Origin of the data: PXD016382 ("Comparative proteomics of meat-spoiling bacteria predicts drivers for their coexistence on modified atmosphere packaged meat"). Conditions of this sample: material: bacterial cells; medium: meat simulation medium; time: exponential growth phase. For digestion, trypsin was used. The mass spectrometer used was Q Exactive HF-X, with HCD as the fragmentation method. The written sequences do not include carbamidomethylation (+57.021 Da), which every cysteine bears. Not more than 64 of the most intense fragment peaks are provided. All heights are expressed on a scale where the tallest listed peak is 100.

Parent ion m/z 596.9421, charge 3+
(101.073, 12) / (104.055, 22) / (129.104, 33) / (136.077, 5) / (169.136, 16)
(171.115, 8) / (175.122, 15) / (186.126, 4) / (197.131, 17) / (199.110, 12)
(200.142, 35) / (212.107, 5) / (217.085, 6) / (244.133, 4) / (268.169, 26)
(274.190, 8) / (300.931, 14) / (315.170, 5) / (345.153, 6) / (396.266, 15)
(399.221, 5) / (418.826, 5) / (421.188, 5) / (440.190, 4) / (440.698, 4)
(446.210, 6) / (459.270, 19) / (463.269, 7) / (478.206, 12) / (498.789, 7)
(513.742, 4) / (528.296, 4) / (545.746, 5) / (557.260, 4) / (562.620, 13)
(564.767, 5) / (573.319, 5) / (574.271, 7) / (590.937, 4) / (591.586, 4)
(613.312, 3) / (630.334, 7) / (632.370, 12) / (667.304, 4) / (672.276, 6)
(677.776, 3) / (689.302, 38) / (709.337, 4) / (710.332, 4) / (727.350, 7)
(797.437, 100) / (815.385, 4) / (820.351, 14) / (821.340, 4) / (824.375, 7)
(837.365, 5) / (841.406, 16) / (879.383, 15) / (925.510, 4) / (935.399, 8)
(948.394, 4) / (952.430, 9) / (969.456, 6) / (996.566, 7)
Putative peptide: KGEMQDMQNN[Ammonia-loss]GNGQVR (prob. 70%)
Measured neutral mass: 1787.804 Da
Peak identities: 175.122 y1 | 274.190 y2 | 459.270 y4 | 573.319 y5 | 630.334 y6 | 727.350 y7 | 841.406 y8 | 969.456 y9 | 186.126 b2 | 315.170 b3 | 446.210 b4 | 574.271 b5 | 689.302 b6 | 345.153 b6 2+ | 820.351 b7 | 948.394 b8 | 613.312 y6-NH3 | 710.332 y7-NH3 | 824.375 y8-NH3 | 952.430 y9-NH3 | 672.276 b6-NH3 | 590.937 prec-H2O 3+ | 101.073 Q immonium | 104.055 M immonium